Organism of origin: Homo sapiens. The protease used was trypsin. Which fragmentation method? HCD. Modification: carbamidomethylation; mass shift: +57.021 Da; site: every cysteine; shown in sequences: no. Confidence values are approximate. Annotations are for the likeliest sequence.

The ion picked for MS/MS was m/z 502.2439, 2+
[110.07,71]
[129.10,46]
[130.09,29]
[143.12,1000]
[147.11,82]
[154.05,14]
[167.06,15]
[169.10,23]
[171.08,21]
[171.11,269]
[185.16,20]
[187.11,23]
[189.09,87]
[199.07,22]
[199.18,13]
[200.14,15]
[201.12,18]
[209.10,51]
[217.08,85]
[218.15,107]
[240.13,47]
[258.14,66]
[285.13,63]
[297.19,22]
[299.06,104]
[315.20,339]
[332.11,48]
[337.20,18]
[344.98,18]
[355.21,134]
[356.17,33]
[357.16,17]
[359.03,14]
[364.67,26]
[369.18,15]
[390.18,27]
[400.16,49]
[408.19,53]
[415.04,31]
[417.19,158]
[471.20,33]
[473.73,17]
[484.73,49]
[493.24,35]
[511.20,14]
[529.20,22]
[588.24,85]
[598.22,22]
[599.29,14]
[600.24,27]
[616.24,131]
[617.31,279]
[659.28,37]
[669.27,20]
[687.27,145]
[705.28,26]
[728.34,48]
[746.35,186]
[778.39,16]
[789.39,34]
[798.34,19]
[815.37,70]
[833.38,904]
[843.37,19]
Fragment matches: 143.12 (a2); 833.38 (y7); 617.31 (y5); 171.11 (b2); 746.35 (y6); 417.19 (y7²⁺); 355.21 (y3); 218.15 (y2); 189.09 (int. SE-CO); 217.08 (int. SE); 147.11 (y1); 110.07 (imm(H)); 815.37 (y7-H2O); 258.14 (b3); 285.13 (int. FH); 408.19 (y7-H2O²⁺); 209.10 (int. HA); 400.16 (int. DFH); 728.34 (y6-H2O); 332.11 (int. SED); 240.13 (b3-H2O); 129.10 (y1-H2O); 493.24 (prec-H2O²⁺); 471.20 (int. DFHA); 356.17 (int. FHA); 130.09 (y1-NH3); 364.67 (y6-H2O²⁺); 199.07 (int. SE-H2O); 529.20 (int. EDFH); 201.12 (y2-NH3); 337.20 (y3-H2O); 473.73 (y8²⁺); 369.18 (b4-H2O); 200.14 (y2-H2O); 599.29 (y5-H2O)
Likeliest peptide: GLSEDFHAK (99%)
Theoretical neutral mass: 1002.4771 Da
Bonds covered: 7 of 8
From protein: Retinoblastoma-like protein 2 (RBL2, Q08999)
Residues: 256-264
Protein's organism: Homo sapiens
Precursor neutral mass: 1002.473 Da
Order not fixed by the main ion series: D5-F6